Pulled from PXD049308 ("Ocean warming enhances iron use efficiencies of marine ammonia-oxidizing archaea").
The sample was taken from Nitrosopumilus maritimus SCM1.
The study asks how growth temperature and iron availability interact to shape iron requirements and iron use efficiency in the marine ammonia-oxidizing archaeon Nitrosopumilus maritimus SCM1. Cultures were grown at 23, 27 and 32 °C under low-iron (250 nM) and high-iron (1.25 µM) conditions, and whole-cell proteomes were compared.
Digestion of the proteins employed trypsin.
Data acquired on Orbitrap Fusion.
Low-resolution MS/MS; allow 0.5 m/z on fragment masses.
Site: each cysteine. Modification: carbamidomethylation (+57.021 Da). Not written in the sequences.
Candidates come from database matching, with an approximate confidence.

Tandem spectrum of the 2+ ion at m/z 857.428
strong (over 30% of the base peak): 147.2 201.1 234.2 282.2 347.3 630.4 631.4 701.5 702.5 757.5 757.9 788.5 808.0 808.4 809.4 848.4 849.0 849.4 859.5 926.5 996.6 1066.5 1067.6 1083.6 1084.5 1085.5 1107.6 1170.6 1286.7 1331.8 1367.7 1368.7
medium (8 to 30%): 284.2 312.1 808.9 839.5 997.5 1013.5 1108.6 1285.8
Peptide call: VTVEDSSHASAPWLSK (0.99)
Share of listed intensity explained: 65%
Bonds covered: 13 of 15
Protein match: Putative [LysW]-lysine/[LysW]-ornithine hydrolase (lysK, A9A1L3)
Protein positions: 171-186
Taxon: Nitrosopumilus maritimus
Measured neutral mass: 1712.841 Da
Residues whose order the peaks leave open: V3-E4, P12-W13
Assigned peaks: 234.2 y2, 630.4 y5, 1084.5 b11, 848.4 parent-H2O++, 859.5 y8, 1066.5 b11-H2O, 1085.5 b11 isotope, 282.2 b3-H2O, 347.3 y3, 757.5 y14++, 201.1 b2, 996.6 y9, 808.0 y15++, 1367.7 b13, 788.5 y7, 1368.7 b13 isotope, 926.5 b9, 701.5 y6, 147.2 y1, 1170.6 y11, 1083.6 y10, 1285.8 y12, 1013.5 b10, 997.5 y9 isotope